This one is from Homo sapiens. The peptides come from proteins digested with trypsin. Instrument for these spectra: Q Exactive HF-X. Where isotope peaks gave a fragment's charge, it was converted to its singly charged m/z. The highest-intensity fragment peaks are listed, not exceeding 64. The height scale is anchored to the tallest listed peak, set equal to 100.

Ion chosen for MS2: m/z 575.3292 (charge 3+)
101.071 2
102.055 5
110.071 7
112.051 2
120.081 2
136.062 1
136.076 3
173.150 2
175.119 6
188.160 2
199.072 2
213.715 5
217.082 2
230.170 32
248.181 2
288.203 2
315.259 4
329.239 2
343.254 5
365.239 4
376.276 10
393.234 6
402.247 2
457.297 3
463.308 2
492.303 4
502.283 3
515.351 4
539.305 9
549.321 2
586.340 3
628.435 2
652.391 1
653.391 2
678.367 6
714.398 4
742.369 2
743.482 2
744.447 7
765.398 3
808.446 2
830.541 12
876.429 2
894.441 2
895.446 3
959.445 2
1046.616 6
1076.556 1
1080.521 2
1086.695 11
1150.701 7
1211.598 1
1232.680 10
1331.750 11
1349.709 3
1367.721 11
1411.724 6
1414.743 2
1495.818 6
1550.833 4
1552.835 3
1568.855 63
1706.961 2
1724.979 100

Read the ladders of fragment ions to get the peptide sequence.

The precursor's neutral mass is 1722.966 Da, given m/z 575.3292 and charge 3+.

y ladder, read from the C-terminal end, beginning with water plus a proton (19.018):
y1 376.276: +357.258 = K(+229.16)
y ion 830.541: +454.265 = unidentified residues
y ion 1046.616: +216.075 = maybe D + T, or E + S; order not shown
y ion 1232.680: +186.064 = maybe W, or A + D, or E + G; order not shown
y ion 1331.750: +99.070 = V
What is left from the last y ion to MH+: 392.22 = Y with the terminal +229.16

b series, N-terminal end first, starting from the mass of a proton (1.007):
b1 393.234: +392.227 = Y with the terminal +229.16
b2 492.303: +99.069 = V
b3 549.321: +57.018 = G
b4 678.367: +129.046 = E
b5 765.398: +87.031 = S
b6 894.441: +129.043 = E

These steps get as far as [+229.1629]-YVGESE<454.265>K[+229.1629], leaving the gaps open.

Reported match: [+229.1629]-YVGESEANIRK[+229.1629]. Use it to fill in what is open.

- ANIR: calculated 454.265, observed 454.265
The whole peptide comes to 1722.967 Da, against 1722.966 measured.

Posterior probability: 0.99
Identified fragments: imm(E) 102.055 | imm(Y) 136.076 | intact tag 230.170 | a1 365.239 | y1 376.276 | b1 393.234 | b2 492.303 | y2-NH3 515.351 | b3 549.321 | y3-NH3 628.435 | b4 678.367 | b5 765.398 | y5 830.541 | b6-H2O 876.429 | b6 894.441 | y7 1046.616 | y9 1232.680 | y10 1331.750